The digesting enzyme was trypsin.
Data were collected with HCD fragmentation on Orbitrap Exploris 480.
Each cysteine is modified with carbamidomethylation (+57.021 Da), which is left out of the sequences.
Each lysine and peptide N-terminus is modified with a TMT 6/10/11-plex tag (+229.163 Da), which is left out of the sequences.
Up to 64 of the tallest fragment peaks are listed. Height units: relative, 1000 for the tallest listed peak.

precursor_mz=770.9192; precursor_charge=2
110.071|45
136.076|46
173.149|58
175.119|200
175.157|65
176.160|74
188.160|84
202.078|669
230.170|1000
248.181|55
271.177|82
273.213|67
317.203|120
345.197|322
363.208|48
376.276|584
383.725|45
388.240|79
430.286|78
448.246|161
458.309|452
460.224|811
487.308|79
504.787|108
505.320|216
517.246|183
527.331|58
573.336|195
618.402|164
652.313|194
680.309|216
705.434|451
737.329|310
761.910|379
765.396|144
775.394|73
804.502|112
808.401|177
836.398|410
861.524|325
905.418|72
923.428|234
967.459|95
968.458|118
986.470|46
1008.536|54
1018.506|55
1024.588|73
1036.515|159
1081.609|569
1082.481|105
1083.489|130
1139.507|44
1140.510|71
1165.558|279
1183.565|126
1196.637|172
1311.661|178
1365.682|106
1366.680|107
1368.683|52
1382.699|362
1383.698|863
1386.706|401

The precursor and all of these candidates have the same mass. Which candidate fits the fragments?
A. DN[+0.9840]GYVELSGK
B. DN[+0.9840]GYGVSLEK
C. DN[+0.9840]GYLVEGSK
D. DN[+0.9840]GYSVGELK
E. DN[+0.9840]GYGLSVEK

B, i.e. DN[+0.9840]GYGVSLEK. Count the b and y ions that match: 10 for A, 18 for B, 10 for C, 12 for D and 14 for E.

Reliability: confident, 99%
Matched peaks: 136.076 is imm. Y; 230.170 is tag ion; 317.203 is a1; 345.197 is b1; 376.276 is y1; 460.224 is b2; 487.308 is y2-H2O; 505.320 is y2; 517.246 is b3; 618.402 is y3; 652.313 is a4; 680.309 is b4; 705.434 is y4; 737.329 is b5; 761.910 is p-H2O++; 804.502 is y5; 808.401 is a6; 836.398 is b6; 861.524 is y6; 905.418 is b7-H2O; 923.428 is b7; 1018.506 is b8-H2O; 1024.588 is y7; 1036.515 is b8; 1081.609 is y8; 1165.558 is b9; 1196.637 is y9